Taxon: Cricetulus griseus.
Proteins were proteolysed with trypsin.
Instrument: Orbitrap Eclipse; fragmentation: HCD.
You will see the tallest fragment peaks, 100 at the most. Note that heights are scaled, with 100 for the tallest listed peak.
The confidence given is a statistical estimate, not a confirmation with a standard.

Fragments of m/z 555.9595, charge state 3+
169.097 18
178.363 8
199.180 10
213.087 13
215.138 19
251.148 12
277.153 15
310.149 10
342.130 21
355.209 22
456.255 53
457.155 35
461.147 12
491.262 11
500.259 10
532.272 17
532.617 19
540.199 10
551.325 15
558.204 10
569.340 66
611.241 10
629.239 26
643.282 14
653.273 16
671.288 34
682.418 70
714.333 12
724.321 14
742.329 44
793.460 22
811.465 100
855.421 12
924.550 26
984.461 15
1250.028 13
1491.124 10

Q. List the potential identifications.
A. {"APDEDTLIELLTHAK": 0.98}

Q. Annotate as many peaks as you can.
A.
169.097 → b2
213.087 → PD internal
215.138 → TL internal
310.149 → THA internal
342.130 → PDE internal
355.209 → y3
456.255 → y4
457.155 → PDED internal
551.325 → y5-H2O
558.204 → PDEDT internal
569.340 → y5
611.241 → b6-H2O
629.239 → b6
671.288 → PDEDTL internal
682.418 → y6
714.333 → a7
724.321 → b7-H2O
742.329 → b7
793.460 → y7-H2O
811.465 → y7
855.421 → b8
924.550 → y8
984.461 → b9

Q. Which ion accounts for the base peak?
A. The peak at m/z 811.465 is assigned to y7, which represents the last 7 residues (ELLTHAK), charge 1+.

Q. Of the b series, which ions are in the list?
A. b2, b6, b7, b8 and b9.